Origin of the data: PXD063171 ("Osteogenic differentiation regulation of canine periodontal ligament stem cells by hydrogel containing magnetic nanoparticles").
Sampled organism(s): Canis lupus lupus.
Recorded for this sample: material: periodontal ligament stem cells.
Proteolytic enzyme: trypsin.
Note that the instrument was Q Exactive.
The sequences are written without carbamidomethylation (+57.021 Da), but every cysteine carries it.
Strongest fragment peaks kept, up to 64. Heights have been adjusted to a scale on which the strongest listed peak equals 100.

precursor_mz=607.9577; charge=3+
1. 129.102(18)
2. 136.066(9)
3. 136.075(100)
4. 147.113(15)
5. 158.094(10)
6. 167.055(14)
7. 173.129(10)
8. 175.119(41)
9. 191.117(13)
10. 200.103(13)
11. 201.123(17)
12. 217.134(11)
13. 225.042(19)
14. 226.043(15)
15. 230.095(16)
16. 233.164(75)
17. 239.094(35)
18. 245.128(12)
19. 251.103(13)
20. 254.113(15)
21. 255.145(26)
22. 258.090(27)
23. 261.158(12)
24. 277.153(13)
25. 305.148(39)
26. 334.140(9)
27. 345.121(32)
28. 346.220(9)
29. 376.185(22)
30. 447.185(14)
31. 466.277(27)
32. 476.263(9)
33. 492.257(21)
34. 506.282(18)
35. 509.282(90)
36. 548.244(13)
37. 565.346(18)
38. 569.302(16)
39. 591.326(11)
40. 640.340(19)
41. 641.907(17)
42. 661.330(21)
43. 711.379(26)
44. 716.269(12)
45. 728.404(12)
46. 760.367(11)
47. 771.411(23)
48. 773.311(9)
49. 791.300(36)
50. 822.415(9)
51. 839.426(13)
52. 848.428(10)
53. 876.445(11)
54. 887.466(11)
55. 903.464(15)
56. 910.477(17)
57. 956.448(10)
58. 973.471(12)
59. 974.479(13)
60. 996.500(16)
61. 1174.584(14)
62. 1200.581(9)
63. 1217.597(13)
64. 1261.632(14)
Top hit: FIPCSPFSDYVYK(+43.01)R
P(correct): 90%
Not ruled out: none in contention
Modified residues: carbamylation on K13
Molecular formula: C85H120N20O23S
Theoretical neutral mass: 1820.8556 Da
Precursor error: -2.4 ppm
Matched intensity: 41%
Bond coverage: 7 of 13
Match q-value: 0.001
Protein: Dihydropyrimidinase like 3 (DPYSL3, A0A8I3PFJ6)
Peak labels:
1. 129.102(18) n/a
2. 136.066(9) n/a
3. 136.075(100) immonium Y
4. 147.113(15) n/a
5. 158.094(10) y1-NH3
6. 167.055(14) n/a
7. 173.129(10) n/a
8. 175.119(41) y1
9. 191.117(13) n/a
10. 200.103(13) n/a
11. 201.123(17) n/a
12. 217.134(11) n/a
13. 225.042(19) n/a
14. 226.043(15) n/a
15. 230.095(16) n/a
16. 233.164(75) a2
17. 239.094(35) n/a
18. 245.128(12) n/a
19. 251.103(13) n/a
20. 254.113(15) n/a
21. 255.145(26) y3++
22. 258.090(27) n/a
23. 261.158(12) b2
24. 277.153(13) n/a
25. 305.148(39) n/a
26. 334.140(9) n/a
27. 345.121(32) int PCS
28. 346.220(9) y2
29. 376.185(22) n/a
30. 447.185(14) int PFSD
31. 466.277(27) n/a
32. 476.263(9) n/a
33. 492.257(21) y3-NH3
34. 506.282(18) n/a
35. 509.282(90) y3
36. 548.244(13) n/a
37. 565.346(18) n/a
38. 569.302(16) n/a
39. 591.326(11) y4-NH3
40. 640.340(19) n/a
41. 641.907(17) n/a
42. 661.330(21) n/a
43. 711.379(26) n/a
44. 716.269(12) n/a
45. 728.404(12) n/a
46. 760.367(11) n/a
47. 771.411(23) y5
48. 773.311(9) n/a
49. 791.300(36) n/a
50. 822.415(9) n/a
51. 839.426(13) n/a
52. 848.428(10) n/a
53. 876.445(11) n/a
54. 887.466(11) n/a
55. 903.464(15) n/a
56. 910.477(17) n/a
57. 956.448(10) y7-NH3
58. 973.471(12) y7
59. 974.479(13) y7 13C
60. 996.500(16) n/a
61. 1174.584(14) n/a
62. 1200.581(9) y9-NH3
63. 1217.597(13) y9
64. 1261.632(14) n/a